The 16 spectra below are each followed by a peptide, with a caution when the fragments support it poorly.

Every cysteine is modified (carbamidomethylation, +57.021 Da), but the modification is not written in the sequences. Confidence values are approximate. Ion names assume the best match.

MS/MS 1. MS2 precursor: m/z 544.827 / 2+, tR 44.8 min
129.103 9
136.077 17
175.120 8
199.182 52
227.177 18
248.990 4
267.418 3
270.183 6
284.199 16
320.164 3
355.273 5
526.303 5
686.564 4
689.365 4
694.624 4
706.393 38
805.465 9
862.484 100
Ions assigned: 175.120 [y1]; 706.393 [y6]; 805.465 [y7]; 862.484 [y8]; 227.177 [b2]; 284.199 [b3]; 526.303 [y5-NH3]; 689.365 [y6-NH3]; 199.182 [a2]; 270.183 [int(IGV)]; 320.164 [int(GVY)]; 136.077 [Y immonium]
Candidate: LIGVYPSLAR, probability 0.90

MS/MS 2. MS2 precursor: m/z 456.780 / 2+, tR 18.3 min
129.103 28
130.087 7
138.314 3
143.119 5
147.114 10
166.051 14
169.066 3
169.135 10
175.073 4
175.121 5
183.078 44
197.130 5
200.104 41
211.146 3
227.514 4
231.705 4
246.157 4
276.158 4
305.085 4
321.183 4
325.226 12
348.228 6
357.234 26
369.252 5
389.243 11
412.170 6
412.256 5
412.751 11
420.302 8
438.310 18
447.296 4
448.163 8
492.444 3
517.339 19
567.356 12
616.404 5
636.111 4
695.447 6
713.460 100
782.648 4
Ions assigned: 147.114 [y1]; 276.158 [y2]; 389.243 [y3]; 517.339 [y4]; 616.404 [y5]; 713.460 [y6]; 357.234 [y6^2]; 200.104 [b2]; 129.103 [y1-H2O]; 130.087 [y1-NH3]; 695.447 [y6-H2O]; 348.228 [y6-H2O^2]; 412.256 [y7-H2O^2]; 412.751 [y7-NH3^2]; 183.078 [b2-NH3]; 169.135 [int(PV-CO)]; 197.130 [int(PV)]; 325.226 [int(PVK)]; 438.310 [int(PVKL)]; 567.356 [int(PVKLE)]
Candidate: AQPVKLEK, probability 0.99

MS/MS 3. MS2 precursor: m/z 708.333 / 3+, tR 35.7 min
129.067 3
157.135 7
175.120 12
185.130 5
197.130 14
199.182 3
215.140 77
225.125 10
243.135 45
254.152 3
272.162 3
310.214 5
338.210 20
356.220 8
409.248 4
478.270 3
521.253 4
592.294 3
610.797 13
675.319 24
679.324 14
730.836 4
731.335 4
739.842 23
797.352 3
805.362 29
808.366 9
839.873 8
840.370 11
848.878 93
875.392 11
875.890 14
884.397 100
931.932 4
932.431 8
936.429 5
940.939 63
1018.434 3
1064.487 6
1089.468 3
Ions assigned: 175.120 [y1]; 521.253 [y4]; 592.294 [y5]; 679.324 [y6]; 808.366 [y7]; 936.429 [y8]; 1064.487 [y9]; 610.797 [y10^2]; 675.319 [y11^2]; 739.842 [y12^2]; 805.362 [y13^2]; 848.878 [y14^2]; 884.397 [y15^2]; 940.939 [y16^2]; 243.135 [b2]; 356.220 [b3]; 730.836 [y12-H2O^2]; 731.335 [y12-NH3^2]; 839.873 [y14-H2O^2]; 840.370 [y14-NH3^2]; 875.392 [y15-H2O^2]; 875.890 [y15-NH3^2]; 931.932 [y16-H2O^2]; 932.431 [y16-NH3^2]; 225.125 [b2-H2O]; 338.210 [b3-H2O]; 409.248 [b4-H2O]; 215.140 [a2]; 157.135 [int(LA-CO)]; 185.130 [int(LA)]; 254.152 [int(LAS-H2O)]; 272.162 [int(LAS)]
Candidate: ELLASMEERQQESANTMR, probability 0.99

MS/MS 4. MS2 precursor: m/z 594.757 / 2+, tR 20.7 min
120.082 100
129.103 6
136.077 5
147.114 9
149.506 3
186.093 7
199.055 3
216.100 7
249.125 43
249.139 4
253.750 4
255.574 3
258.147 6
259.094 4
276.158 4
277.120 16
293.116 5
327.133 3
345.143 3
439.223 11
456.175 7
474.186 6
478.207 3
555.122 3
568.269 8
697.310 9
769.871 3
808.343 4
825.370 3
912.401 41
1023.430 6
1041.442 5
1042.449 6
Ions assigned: 147.114 [y1]; 276.158 [y2]; 439.223 [y3]; 568.269 [y4]; 697.310 [y5]; 825.370 [y6]; 912.401 [y7]; 1041.442 [y8]; 277.120 [b2]; 129.103 [y1-H2O]; 258.147 [y2-H2O]; 808.343 [y6-NH3]; 1023.430 [y8-H2O]; 249.125 [a2]; 216.100 [int(SQ)]; 259.094 [int(EE)]; 293.116 [int(EY)]; 327.133 [int(ESQ-H2O)]; 345.143 [int(ESQ)]; 474.186 [int(ESQE)]; 120.082 [F immonium]; 136.077 [Y immonium]; 1042.449 [y8 isotope]
Candidate: FESQEEYEK, probability 0.99

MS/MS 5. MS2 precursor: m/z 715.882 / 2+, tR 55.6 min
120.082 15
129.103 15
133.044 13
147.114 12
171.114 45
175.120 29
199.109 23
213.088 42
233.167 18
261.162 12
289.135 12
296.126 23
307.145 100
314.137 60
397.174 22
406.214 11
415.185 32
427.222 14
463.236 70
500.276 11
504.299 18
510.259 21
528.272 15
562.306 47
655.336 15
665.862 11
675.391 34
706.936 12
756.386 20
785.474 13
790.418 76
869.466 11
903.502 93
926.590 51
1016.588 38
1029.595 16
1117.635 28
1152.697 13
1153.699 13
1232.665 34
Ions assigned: 147.114 [y1]; 307.145 [y2]; 406.214 [y3]; 463.236 [y4]; 562.306 [y5]; 675.391 [y6]; 790.418 [y7]; 903.502 [y8]; 1016.588 [y9]; 1117.635 [y10]; 1232.665 [y11]; 199.109 [b2]; 314.137 [b3]; 415.185 [b4]; 528.272 [b5]; 756.386 [b7]; 869.466 [b8]; 129.103 [y1-H2O]; 289.135 [y2-H2O]; 296.126 [b3-H2O]; 397.174 [b4-H2O]; 510.259 [b5-H2O]; 171.114 [a2]; 500.276 [a5]; 213.088 [int(PD)]; 427.222 [int(PDTL)]; 655.336 [int(PDTLLD)]; 133.044 [C(cam) immonium]
Candidate: TPDTLLDIVGVCK, probability 0.99

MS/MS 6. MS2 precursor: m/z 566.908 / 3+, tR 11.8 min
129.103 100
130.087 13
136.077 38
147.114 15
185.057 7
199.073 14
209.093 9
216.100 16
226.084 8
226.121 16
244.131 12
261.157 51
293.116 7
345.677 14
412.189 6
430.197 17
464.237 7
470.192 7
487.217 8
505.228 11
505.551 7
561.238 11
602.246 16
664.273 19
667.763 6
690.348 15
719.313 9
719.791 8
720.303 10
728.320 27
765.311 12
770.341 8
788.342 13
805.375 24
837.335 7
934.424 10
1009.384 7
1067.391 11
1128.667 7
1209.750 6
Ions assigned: 147.114 [y1]; 261.157 [y2]; 505.228 [y4]; 690.348 [y6]; 345.677 [y6^2]; 805.375 [y7]; 934.424 [y8]; 664.273 [y11^2]; 728.320 [y12^2]; 487.217 [b4]; 602.246 [b5]; 765.311 [b6]; 1009.384 [b8]; 719.791 [b12^2]; 129.103 [y1-H2O]; 130.087 [y1-NH3]; 244.131 [y2-NH3]; 788.342 [y7-NH3]; 719.313 [y12-H2O^2]; 226.084 [b2-H2O]; 470.192 [b4-NH3]; 293.116 [b5-NH3^2]; 216.100 [a2]; 561.238 [precursor-NH3^3]; 430.197 [int(EDGK)]; 136.077 [Y immonium]
Candidate: NEKDDYEDGKEDNK, probability 0.99

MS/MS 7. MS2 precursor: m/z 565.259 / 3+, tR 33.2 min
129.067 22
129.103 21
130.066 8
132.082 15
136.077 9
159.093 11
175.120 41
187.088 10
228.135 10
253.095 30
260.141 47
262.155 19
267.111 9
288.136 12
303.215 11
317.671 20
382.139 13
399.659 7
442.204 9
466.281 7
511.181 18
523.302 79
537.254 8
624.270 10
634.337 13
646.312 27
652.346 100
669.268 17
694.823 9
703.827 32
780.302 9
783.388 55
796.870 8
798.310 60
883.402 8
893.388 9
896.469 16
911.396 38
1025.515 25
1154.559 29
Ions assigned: 175.120 [y1]; 303.215 [y2]; 466.281 [y3]; 523.302 [y4]; 262.155 [y4^2]; 652.346 [y5]; 783.388 [y6]; 896.469 [y7]; 1025.515 [y8]; 1154.559 [y9]; 646.312 [y10^2]; 703.827 [y11^2]; 796.870 [y12^2]; 288.136 [b2]; 669.268 [b5]; 798.310 [b6]; 399.659 [b6^2]; 911.396 [b7]; 634.337 [y5-H2O]; 317.671 [y5-H2O^2]; 694.823 [y11-H2O^2]; 780.302 [b6-H2O]; 893.388 [b7-H2O]; 260.141 [a2]; 883.402 [a7]; 253.095 [int(DH)]; 267.111 [int(HE)]; 382.139 [int(DHE)]; 511.181 [int(DHEE)]; 136.077 [Y immonium]; 159.093 [W immonium]
Candidate: TWDHEELMEGYKR, probability 0.99

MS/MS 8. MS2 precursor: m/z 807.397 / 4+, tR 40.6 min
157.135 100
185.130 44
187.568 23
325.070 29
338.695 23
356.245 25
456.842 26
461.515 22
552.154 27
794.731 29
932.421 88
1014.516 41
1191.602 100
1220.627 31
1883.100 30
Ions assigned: 932.421 [y10]; 1014.516 [y20^2]; 185.130 [b2]; 157.135 [a2]
Candidate: AITGTDWTPNAAPVKVEAQDTKPAAMEGGGDK, probability 0.60

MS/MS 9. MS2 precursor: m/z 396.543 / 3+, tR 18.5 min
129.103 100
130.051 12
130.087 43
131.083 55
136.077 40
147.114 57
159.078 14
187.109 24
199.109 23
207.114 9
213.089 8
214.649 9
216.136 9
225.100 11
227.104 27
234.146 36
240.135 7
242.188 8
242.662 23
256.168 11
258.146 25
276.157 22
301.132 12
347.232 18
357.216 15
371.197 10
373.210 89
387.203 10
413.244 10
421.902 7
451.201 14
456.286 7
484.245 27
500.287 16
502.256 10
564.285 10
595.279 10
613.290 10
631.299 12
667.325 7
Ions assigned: 147.114 [y1]; 276.157 [y2]; 373.210 [y3]; 187.109 [y3^2]; 502.256 [y4]; 631.299 [y5]; 242.188 [b2]; 357.216 [b3]; 456.286 [b4]; 129.103 [y1-H2O]; 130.087 [y1-NH3]; 258.146 [y2-H2O]; 484.245 [y4-H2O]; 613.290 [y5-H2O]; 199.109 [int(EP-CO)]; 227.104 [int(EP)]
Candidate: LKDVTEEPEK, probability 0.99

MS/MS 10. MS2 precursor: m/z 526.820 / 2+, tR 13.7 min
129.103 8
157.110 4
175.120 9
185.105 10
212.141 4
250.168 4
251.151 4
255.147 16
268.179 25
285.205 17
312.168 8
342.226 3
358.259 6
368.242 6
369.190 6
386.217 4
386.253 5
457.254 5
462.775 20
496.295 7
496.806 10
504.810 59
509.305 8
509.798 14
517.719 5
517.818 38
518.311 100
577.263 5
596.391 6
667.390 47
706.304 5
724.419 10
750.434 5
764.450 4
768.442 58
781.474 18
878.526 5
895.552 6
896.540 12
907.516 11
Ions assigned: 175.120 [y1]; 386.217 [y4]; 457.254 [y5]; 667.390 [y7]; 768.442 [y8]; 462.775 [y9^2]; 285.205 [b2]; 386.253 [b3]; 596.391 [b5]; 781.474 [b8]; 878.526 [b9]; 157.110 [y1-H2O]; 255.147 [y2-NH3]; 312.168 [y3-NH3]; 369.190 [y4-NH3]; 750.434 [y8-H2O]; 907.516 [y9-NH3]; 268.179 [b2-NH3]; 368.242 [b3-H2O]; 764.450 [b8-NH3]; 358.259 [a3]; 517.818 [precursor-H2O^2]; 518.311 [precursor-NH3^2]
Candidate: KRTPIAGGPR, probability 0.99

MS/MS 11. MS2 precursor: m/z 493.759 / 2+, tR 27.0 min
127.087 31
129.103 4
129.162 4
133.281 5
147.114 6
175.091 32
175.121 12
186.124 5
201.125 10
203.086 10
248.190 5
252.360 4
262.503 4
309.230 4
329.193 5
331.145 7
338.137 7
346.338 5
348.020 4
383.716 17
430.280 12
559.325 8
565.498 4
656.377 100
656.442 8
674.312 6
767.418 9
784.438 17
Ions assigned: 175.121 [y1]; 430.280 [y4]; 559.325 [y5]; 656.377 [y6]; 784.438 [y7]; 203.086 [b2]; 331.145 [b3]; 383.716 [y7-H2O^2]; 175.091 [a2]
Candidate: AMQPELAAR, probability 0.99

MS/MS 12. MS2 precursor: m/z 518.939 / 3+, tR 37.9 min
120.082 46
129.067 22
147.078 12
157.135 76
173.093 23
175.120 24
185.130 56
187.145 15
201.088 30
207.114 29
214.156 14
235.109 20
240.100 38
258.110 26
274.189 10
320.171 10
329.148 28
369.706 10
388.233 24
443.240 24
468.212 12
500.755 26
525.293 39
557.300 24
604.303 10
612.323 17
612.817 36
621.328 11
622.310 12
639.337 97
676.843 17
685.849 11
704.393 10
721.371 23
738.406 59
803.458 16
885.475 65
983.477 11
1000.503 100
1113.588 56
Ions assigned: 175.120 [y1]; 274.189 [y2]; 388.233 [y3]; 525.293 [y4]; 639.337 [y5]; 320.171 [y5^2]; 738.406 [y6]; 369.706 [y6^2]; 885.475 [y7]; 443.240 [y7^2]; 1000.503 [y8]; 500.755 [y8^2]; 1113.588 [y9]; 557.300 [y9^2]; 621.328 [y10^2]; 685.849 [y11^2]; 721.371 [y12^2]; 185.130 [b2]; 622.310 [y5-NH3]; 983.477 [y8-NH3]; 612.323 [y10-H2O^2]; 612.817 [y10-NH3^2]; 676.843 [y11-H2O^2]; 157.135 [a2]; 173.093 [int(AE-CO)]; 201.088 [int(AE)]; 240.100 [int(EQ-H2O)]; 258.110 [int(EQ)]; 329.148 [int(AEQ)]; 120.082 [F immonium]
Candidate: IAEQLDFVNHNVR, probability 0.99

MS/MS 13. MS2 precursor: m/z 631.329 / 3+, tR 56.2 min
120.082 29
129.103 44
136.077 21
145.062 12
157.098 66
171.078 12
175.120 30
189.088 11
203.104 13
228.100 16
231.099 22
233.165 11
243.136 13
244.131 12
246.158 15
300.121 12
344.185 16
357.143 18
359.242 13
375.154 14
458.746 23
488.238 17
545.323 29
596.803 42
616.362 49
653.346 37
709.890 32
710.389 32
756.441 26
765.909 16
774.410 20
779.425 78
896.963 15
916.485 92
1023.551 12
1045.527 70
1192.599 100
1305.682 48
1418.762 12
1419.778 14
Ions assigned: 175.120 [y1]; 246.158 [y2]; 359.242 [y3]; 545.323 [y4]; 616.362 [y5]; 779.425 [y6]; 916.485 [y7]; 458.746 [y7^2]; 1045.527 [y8]; 1192.599 [y9]; 596.803 [y9^2]; 1305.682 [y10]; 653.346 [y10^2]; 1418.762 [y11]; 709.890 [y11^2]; 774.410 [y12^2]; 896.963 [y15^2]; 157.098 [b2]; 244.131 [b3]; 129.103 [a2]; 145.062 [int(GS)]; 171.078 [int(ST-H2O)]; 189.088 [int(ST)]; 203.104 [int(TE-CO)]; 231.099 [int(TE)]; 243.136 [int(EL)]; 344.185 [int(TEL)]; 375.154 [int(GSTE)]; 120.082 [F immonium]; 136.077 [Y immonium]; 710.389 [y11^2 isotope]
Candidate: VGSTELLFEHYAWIAR, probability 0.99

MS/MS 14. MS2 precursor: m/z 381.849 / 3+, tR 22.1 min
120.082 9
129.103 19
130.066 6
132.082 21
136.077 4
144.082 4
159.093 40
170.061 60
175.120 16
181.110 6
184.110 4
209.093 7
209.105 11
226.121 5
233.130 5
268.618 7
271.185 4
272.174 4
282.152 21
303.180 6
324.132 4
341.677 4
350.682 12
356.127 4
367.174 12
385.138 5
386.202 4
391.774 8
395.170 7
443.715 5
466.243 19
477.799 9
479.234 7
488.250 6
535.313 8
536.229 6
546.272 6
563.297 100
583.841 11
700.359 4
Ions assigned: 175.120 [y1]; 303.180 [y2]; 466.243 [y3]; 563.297 [y4]; 282.152 [y4^2]; 700.359 [y5]; 350.682 [y5^2]; 386.202 [y6^2]; 443.715 [y7^2]; 479.234 [y8^2]; 546.272 [y4-NH3]; 181.110 [int(AH-CO)]; 209.105 [int(AH)]; 324.132 [int(DAH)]; 395.170 [int(ADAH)]; 136.077 [Y immonium]; 159.093 [W immonium]
Candidate: WADAHPYQR, probability 0.99

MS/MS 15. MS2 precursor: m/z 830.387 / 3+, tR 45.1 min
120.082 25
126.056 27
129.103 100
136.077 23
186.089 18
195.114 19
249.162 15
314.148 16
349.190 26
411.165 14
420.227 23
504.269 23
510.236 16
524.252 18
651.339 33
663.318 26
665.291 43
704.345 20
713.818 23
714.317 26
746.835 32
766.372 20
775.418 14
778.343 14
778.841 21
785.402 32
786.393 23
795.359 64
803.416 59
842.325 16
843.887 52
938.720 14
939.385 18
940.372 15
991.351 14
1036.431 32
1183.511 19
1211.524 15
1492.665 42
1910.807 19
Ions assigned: 504.269 [y4]; 651.339 [y5]; 766.372 [y6]; 1492.665 [y14]; 746.835 [y14^2]; 795.359 [y15^2]; 843.887 [y16^2]; 704.345 [b7]; 803.416 [b8]; 785.402 [b8-H2O]; 786.393 [b8-NH3]; 249.162 [a2]; 775.418 [a8]; 186.089 [int(QG)]; 195.114 [int(PP)]; 314.148 [int(QGQ)]; 349.190 [int(PPPG)]; 420.227 [int(PPPGA)]; 120.082 [F immonium]; 136.077 [Y immonium]
Candidate: LYQGQGGVPPPGAGGEEEDFKDEL, probability 0.90

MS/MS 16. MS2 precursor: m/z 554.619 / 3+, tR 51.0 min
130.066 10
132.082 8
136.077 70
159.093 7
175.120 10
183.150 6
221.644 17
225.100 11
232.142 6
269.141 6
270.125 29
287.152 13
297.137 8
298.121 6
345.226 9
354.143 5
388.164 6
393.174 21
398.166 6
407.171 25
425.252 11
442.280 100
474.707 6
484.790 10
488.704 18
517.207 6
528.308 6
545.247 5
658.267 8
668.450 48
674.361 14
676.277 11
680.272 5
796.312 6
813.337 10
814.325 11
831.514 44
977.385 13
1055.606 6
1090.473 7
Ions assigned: 175.120 [y1]; 232.142 [y2]; 345.226 [y3]; 442.280 [y4]; 221.644 [y4^2]; 668.450 [y6]; 831.514 [y7]; 484.790 [y8^2]; 1055.606 [y9]; 528.308 [y9^2]; 674.361 [y11^2]; 425.252 [y4-NH3]; 297.137 [b2-H2O]; 298.121 [b2-NH3]; 676.277 [b5-H2O]; 813.337 [b6-H2O]; 814.325 [b6-NH3]; 407.171 [b6-H2O^2]; 977.385 [b7-NH3]; 488.704 [b7-H2O^2]; 1090.473 [b8-NH3]; 545.247 [b8-H2O^2]; 287.152 [a2]; 225.100 [int(SH)]; 354.143 [int(ESH)]; 388.164 [int(SHY)]; 517.207 [int(YESH)]; 136.077 [Y immonium]; 159.093 [W immonium]
Candidate: QWYESHYLLPLGR, probability 0.99

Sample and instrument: Organism(s): Trichoplusia ni. Human UBR4/KCMF1/CALM1 E4 ubiquitin ligase complexes (wild type and deletions of the KCMF1 ZZ-DZB domain, the UBR4 BS2 domain or the UBR4 UBL domain) were purified from insect cells. LC-MS identified insect proteins that copurify with the complexes, looking for proteins lost on domain deletion. Digests with three proteases were used to map the native N-termini of the copurified proteins. Each run is a combined search result covering several complex variants. Complexes overexpressed in High Five cells, purified by HisTrap and size-exclusion chromatography; in-solution urea denaturation, DTT/IAA, digestion with trypsin, LysC or AspN (semi-specific N-terminal search); Orbitrap Exploris 480. Sample conditions: strain: High Five cells; material: purified recombinant human UBR4/KCMF1/CALM1 complex with copurified insect proteins; extract: HisTrap affinity and size-exclusion purification. Proteins were digested with trypsin. These are HCD spectra acquired on Orbitrap Exploris 480.